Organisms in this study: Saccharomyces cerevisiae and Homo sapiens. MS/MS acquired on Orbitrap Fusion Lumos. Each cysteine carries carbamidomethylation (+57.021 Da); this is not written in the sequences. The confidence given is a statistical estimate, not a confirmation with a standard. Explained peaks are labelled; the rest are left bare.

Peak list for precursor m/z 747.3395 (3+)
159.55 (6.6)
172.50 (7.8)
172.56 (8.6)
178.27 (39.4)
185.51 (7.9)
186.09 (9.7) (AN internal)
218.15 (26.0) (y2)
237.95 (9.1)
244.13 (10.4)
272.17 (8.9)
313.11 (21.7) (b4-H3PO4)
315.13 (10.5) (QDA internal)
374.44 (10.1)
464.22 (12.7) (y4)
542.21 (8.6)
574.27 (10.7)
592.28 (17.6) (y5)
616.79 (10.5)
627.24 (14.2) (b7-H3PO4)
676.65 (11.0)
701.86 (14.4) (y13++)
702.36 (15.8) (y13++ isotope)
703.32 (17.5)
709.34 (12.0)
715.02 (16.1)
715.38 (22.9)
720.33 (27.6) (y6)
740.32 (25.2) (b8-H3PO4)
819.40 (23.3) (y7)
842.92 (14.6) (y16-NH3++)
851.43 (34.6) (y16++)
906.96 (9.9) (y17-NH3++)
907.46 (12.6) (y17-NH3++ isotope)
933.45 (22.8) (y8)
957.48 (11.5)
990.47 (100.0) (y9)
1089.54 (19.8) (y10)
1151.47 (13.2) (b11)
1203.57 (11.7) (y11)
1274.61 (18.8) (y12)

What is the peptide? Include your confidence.
  GGDT[Phospho]QDAIKANVGNVQQMDAK, almost certain

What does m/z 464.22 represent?
For m/z 464.22, the assignment is y4: the last 4 residues (MDAK), charge 1+.

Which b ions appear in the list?
b11.

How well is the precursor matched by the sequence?
The m/z should be 747.3386 in theory, so the error is +1.2 ppm.

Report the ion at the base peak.
The peak at m/z 990.47 is y9: the last 9 residues (GNVQQMDAK), charge 1+.